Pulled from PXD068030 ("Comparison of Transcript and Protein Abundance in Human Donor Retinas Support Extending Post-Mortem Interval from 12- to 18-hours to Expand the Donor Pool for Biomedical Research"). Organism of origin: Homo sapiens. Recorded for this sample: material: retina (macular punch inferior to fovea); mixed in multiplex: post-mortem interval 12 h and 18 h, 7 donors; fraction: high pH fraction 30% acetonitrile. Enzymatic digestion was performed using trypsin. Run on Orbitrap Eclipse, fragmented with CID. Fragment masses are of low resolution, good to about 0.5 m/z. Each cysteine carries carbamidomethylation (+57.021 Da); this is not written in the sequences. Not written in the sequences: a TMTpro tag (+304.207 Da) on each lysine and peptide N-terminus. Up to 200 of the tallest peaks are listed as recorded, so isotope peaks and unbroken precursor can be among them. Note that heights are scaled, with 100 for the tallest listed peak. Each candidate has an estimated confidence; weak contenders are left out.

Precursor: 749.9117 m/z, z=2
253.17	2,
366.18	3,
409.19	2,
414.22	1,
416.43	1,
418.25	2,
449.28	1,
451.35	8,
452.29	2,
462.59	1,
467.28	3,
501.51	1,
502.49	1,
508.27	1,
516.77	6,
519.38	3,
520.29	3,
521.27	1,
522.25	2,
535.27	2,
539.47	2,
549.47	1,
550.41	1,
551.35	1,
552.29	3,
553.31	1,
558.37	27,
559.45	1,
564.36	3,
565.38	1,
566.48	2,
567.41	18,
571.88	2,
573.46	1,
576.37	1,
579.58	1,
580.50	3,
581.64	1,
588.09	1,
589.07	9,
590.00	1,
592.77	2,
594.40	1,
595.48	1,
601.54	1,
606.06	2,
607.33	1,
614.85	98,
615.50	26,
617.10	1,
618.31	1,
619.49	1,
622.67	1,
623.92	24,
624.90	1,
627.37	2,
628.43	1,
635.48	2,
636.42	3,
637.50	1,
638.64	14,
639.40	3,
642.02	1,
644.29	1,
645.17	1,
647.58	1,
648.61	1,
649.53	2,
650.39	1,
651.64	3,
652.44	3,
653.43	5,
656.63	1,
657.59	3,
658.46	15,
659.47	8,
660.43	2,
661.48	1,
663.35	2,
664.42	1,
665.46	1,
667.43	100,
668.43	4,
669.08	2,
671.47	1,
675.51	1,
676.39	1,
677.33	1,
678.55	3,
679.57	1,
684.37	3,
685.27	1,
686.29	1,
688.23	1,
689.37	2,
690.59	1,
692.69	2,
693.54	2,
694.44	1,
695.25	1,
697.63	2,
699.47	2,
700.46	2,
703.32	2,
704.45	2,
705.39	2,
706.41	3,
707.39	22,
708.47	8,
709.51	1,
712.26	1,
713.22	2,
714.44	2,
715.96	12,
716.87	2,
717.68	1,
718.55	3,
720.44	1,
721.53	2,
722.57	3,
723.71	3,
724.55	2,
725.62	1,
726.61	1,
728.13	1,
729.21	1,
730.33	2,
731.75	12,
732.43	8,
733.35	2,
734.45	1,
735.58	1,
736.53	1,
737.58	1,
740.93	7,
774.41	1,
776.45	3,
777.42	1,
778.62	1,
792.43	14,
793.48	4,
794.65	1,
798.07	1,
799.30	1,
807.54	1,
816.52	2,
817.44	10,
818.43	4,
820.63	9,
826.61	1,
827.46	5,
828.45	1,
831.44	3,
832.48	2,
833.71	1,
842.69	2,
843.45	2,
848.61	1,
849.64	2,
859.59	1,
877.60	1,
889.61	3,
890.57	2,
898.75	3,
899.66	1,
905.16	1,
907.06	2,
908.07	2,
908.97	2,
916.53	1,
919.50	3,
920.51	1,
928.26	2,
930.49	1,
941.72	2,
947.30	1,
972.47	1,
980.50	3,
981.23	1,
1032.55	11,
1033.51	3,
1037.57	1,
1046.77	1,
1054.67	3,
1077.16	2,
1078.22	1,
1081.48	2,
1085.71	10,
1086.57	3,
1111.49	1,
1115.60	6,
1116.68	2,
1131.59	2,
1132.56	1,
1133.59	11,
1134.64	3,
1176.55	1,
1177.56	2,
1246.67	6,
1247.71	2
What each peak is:
253.17 → y2
366.18 → y3
467.28 → y4
792.43 → y7
980.50 → y9
418.25 → b1
519.38 → b2
707.39 → b4
919.50 → b6
1032.55 → b7
1133.59 → b8
1246.67 → b9
558.37 → b3-H2O
1115.60 → b8-H2O
776.45 → a5
740.93 → parent-H2O 2+
559.45 → b3-H2O isotope
708.47 → b4 isotope
793.48 → y7 isotope
920.51 → b6 isotope
1033.51 → b7 isotope
1116.68 → b8-H2O isotope
1134.64 → b8 isotope
1247.71 → b9 isotope
Interpretation: LTGMPDLTLSF
Reliability: fairly confident
Modified residues: only the fixed ones | Molecular formula: C62[13C]7H112N12[15N]2O20S | Explained intensity: 19% | Bonds covered: 7 of 10 | Source protein: AP-3 complex subunit mu-2 (AP3M2, P53677) | Residues: 212-222 | Organism: Homo sapiens | Measured neutral mass: 1497.809 Da | Peptide ends: one end was not made by the enzyme | Order taken from the database: G3-M4, P5-D6, S10-F11